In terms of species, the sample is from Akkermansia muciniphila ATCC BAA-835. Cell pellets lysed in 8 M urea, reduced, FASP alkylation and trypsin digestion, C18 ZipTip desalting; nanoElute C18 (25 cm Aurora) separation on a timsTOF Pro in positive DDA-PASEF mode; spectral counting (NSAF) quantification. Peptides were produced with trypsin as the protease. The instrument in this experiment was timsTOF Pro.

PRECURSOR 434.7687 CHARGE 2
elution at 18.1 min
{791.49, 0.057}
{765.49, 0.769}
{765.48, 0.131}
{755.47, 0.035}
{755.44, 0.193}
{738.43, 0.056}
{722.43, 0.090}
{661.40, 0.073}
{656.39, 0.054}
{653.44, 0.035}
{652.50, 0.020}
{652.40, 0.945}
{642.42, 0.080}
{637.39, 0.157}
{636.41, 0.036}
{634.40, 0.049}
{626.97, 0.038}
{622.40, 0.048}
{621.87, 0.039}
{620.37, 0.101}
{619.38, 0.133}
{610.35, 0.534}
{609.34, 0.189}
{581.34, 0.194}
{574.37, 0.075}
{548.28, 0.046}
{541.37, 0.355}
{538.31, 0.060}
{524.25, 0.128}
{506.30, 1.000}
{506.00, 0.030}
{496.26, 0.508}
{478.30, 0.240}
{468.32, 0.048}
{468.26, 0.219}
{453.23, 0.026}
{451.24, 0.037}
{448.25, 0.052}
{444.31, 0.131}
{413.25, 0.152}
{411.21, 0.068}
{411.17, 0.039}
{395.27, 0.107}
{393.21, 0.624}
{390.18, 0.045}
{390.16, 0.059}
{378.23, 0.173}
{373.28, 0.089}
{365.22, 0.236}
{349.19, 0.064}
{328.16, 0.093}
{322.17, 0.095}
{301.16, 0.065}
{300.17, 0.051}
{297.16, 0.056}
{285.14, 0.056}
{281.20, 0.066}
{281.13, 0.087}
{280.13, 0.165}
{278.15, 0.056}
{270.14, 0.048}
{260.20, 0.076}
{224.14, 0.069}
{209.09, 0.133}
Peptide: LMT[Dehydrated]PALLK (prob. 0.70)
Measured neutral mass: 867.523 Da
Peak labels: 496.26 (b5+), 541.37 (y5+), 468.26 (a5+), 755.44 (y7+), 609.34 (b6+), 378.23 (y7++), 444.31 (y4+), 722.43 (b7+), 373.28 (y3+), 260.20 (y2+), 300.17 (a3+)